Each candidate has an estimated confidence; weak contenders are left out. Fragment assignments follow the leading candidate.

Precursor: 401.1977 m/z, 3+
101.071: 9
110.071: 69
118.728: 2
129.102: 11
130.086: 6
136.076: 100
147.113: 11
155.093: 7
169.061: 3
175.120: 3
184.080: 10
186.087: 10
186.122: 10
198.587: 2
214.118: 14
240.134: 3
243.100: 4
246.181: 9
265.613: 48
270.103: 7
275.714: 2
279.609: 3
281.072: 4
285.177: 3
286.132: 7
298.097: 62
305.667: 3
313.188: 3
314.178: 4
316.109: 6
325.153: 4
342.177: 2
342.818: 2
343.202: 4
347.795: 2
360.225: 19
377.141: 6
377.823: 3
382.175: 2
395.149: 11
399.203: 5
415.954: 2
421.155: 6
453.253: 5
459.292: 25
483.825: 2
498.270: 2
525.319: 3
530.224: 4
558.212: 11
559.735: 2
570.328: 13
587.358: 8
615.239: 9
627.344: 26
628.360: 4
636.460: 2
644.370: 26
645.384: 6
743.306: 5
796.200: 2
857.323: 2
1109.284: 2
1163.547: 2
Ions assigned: y1 +K 147.113, y2 +V 246.181, y3 +N 360.225, y4 +V 459.292, y6 +GQ 644.370, b2 +HC(+57.02) 298.097, b3 +P 395.149, b4 +Y 558.212, b4^2+ 279.609, b5 +G 615.239, y1-18 129.102, y1-17 130.086, y3-17 343.202, y5-17 570.328, y6-17 627.344, y6-17^2+ 314.178, b3-18 377.141, a2 270.103, internal-GQ 186.087, internal-VN-28 186.122, internal-VN 214.118, internal-VNV 313.188, internal-QVN 342.177, internal-C(+57.02)PY 421.155, imm Q 101.071, imm H 110.071, imm Y 136.076
Candidate peptides:
#1 HC(+57.02)PYGQVNVK (99%)
PTMs: carbamidomethylation on C2
Molecular formula: C52H80N16O15S
Calculated mass: 1200.5710 Da
Error: +0.2 ppm
Matched intensity: 73%
Observed mass: 1200.571 Da
Stretches of unproven order: H1-C2

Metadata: The sample was sourced from Homo sapiens. Cleaved with trypsin. MS/MS fragmentation: HCD.